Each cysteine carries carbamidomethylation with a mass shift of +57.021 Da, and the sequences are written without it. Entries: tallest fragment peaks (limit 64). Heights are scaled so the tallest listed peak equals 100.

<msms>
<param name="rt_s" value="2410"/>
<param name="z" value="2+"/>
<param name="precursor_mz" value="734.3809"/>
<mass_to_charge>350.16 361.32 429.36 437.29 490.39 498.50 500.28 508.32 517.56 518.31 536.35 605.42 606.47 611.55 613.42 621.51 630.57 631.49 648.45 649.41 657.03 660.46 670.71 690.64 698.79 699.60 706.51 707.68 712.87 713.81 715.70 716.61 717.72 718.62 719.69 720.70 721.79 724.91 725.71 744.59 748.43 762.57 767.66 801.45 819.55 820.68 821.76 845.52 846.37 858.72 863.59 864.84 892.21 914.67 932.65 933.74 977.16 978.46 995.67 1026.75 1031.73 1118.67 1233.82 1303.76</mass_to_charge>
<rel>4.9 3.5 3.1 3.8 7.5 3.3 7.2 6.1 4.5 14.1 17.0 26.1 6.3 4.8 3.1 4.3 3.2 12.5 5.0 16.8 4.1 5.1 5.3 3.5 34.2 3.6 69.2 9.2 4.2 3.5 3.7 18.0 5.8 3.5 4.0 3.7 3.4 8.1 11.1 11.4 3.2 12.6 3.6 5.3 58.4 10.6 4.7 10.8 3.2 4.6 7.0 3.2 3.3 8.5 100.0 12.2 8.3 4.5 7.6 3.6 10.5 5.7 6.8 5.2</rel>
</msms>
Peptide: FSDSVLLTDETIK
Confidence: high
Modified residues: none | Calculated mass: 1466.7504 Da | Intensity explained: 70% | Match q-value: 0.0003 | Protein: Acetate kinase (ackA, P37877) | Location: 97-109 | Neutral mass: 1466.747 Da | Stretches of unproven order: F1-S2, T11-K13
What each peak is:
b3+	350.16
y3+	361.32
b4+	437.29
y4+	490.39
a5+	508.32
b5-H2O+	518.31
b5+	536.35
y5+	605.42
y5+ iso1	606.47
b6-H2O+	631.49
b6+	649.41
y6+	706.51
y6+ iso1	707.68
parent-H2O++	725.71
b7-H2O+	744.59
b7+	762.57
y7-H2O+	801.45
y7+	819.55
y7+ iso1	820.68
b8-H2O+	845.52
b8-H2O+ iso1	846.37
b8+	863.59
y8-H2O+	914.67
y8+	932.65
y8+ iso1	933.74
b9+	978.46
y9+	1031.73
y10+	1118.67
y11+	1233.82

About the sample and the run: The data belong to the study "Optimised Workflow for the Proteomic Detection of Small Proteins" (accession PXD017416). The sample was taken from Bacillus subtilis subsp. subtilis str. 168. Sample conditions: strain: 168 trp+; material: cells (intracellular proteins); extract: Lys-C digest; method: LTQ Orbitrap Elite, CID. Fragmentation: CID. Fragment masses are of low resolution, good to about 0.5 m/z.